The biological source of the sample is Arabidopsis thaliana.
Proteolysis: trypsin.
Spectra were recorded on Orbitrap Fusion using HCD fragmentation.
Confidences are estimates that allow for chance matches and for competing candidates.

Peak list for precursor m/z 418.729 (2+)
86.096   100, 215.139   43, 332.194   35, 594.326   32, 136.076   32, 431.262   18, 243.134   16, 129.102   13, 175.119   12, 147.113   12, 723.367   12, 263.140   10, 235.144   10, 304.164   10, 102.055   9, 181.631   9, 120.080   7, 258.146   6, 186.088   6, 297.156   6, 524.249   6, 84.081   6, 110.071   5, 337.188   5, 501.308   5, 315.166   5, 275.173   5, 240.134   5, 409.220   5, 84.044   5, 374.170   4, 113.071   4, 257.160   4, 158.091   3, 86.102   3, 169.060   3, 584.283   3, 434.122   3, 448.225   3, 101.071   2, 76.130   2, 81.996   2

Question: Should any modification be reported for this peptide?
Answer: The answer is no.

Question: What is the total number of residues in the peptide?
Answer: The peptide is 7 residues long.

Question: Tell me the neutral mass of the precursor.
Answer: 835.443 Da [(m/z − 1.00728) × 2].

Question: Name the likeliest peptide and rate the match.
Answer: LEYVGQK [secure]

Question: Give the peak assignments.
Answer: 84.044 (imm(E-H2O)), 84.081 (imm(K-NH3)), 86.096 (imm(L/I)), 101.071 (imm(Q)), 102.055 (imm(E)), 129.102 (y1-H2O+), 136.076 (imm(Y)), 147.113 (y1+), 158.091 (int GQ-CO), 186.088 (int GQ), 215.139 (a2+), 235.144 (int YV-CO), 243.134 (b2+), 257.160 (y2-H2O+), 258.146 (y2-NH3+), 263.140 (int YV), 275.173 (y2+), 315.166 (y3-NH3+), 332.194 (y3+), 431.262 (y4+), 594.326 (y5+), 723.367 (y6+)

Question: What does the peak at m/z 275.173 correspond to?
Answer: At m/z 275.173 the ion is y2+, which denotes the last 2 residues (QK), charge 1+.

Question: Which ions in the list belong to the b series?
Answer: b2.

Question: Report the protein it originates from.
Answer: Ribonuclease III domain-containing protein RNC1, chloroplastic (RNC1, Q9SZV0), residues 424 to 430 (other genes whose proteins hold it: 2).

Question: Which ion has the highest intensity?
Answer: The peak at m/z 86.096 comes from imm(L/I), that is, the immonium ion of leucine or isoleucine.